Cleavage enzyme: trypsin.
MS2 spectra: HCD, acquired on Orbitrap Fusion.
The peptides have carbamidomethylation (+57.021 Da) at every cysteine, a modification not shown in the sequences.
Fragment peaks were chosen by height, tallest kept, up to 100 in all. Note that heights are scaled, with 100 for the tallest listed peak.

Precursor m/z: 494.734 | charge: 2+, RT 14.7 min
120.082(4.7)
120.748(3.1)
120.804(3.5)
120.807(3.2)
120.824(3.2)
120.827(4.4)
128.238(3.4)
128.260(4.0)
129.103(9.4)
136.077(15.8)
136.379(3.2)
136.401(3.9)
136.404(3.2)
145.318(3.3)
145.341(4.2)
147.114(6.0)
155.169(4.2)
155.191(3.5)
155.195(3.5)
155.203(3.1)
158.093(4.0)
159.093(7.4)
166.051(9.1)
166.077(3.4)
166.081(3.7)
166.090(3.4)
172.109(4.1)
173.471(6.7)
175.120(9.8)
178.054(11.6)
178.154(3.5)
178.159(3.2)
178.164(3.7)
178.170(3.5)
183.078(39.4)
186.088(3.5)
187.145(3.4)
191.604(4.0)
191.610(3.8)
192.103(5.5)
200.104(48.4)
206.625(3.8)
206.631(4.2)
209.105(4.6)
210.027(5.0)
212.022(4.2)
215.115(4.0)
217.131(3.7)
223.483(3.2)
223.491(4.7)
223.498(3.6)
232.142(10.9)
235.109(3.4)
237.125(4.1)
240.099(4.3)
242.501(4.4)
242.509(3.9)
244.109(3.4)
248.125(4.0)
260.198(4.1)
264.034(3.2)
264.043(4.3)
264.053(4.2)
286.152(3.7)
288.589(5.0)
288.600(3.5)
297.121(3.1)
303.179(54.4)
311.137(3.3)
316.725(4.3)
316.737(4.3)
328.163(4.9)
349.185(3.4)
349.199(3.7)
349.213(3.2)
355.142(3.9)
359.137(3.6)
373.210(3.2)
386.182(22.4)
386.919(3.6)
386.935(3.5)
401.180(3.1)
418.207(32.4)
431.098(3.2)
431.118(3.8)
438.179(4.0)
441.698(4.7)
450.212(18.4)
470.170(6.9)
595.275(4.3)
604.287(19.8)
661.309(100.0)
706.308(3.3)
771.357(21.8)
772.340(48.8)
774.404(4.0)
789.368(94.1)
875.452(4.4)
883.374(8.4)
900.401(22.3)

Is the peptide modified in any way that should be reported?
None.

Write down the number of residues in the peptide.
It contains 9 residues.

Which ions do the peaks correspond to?
175.12 is y1 +R, 232.14 is y2 +G, 303.18 is y3 +A, 418.21 is y4 +D, 604.29 is y5 +W, 661.31 is y6 +G, 789.37 is y7 +Q, 200.10 is b2 +AQ, 328.16 is b3 +Q, 158.09 is y1-NH3, 215.12 is y2-NH3, 286.15 is y3-NH3, 401.18 is y4-NH3, 771.36 is y7-H2O, 772.34 is y7-NH3, 386.18 is y7-H2O^2, 900.40 is y8-NH3, 450.21 is y8-H2O^2, 183.08 is b2-NH3, 311.14 is b3-NH3, 172.11 is a2, 186.09 is QG internal, 244.11 is GW internal, 359.14 is GWD internal, 159.09 is imm. W

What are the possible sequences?
AQQGWDAGR
Posterior probability: 0.99

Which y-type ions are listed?
y1, y2, y3, y4, y5, y6 and y7.

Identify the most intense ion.
Peak m/z 661.309 -> y6: the last 6 residues (GWDAGR), charge 1+.

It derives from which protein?
Uncharacterized protein (kuste2346, Q1Q690, Kuenenia stuttgartiensis), residues 177 to 185 (other genes whose proteins hold it: 1).

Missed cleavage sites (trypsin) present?
None.